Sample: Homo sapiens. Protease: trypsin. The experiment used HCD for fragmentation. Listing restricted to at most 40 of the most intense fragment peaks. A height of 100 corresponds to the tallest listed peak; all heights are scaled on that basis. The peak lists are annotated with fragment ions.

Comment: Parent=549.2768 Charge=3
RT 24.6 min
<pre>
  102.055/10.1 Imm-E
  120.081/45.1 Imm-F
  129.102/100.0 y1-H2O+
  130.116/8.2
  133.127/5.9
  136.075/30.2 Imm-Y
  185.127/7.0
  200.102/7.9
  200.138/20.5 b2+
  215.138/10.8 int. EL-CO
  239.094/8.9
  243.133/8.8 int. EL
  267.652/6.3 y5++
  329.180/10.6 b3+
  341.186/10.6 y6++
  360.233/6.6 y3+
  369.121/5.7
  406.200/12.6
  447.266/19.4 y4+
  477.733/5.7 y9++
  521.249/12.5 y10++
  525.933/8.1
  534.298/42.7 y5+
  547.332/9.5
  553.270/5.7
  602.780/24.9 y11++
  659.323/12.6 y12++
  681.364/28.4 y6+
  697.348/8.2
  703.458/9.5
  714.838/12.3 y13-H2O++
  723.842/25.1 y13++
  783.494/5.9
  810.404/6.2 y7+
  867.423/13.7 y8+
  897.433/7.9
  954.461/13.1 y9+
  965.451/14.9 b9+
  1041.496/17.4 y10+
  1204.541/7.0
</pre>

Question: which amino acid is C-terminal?
K, lysine.

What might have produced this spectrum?
AKELYSSGEFSSGRK (near certain)

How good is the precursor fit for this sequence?
Calc. m/z 549.2775, error -1.3 ppm.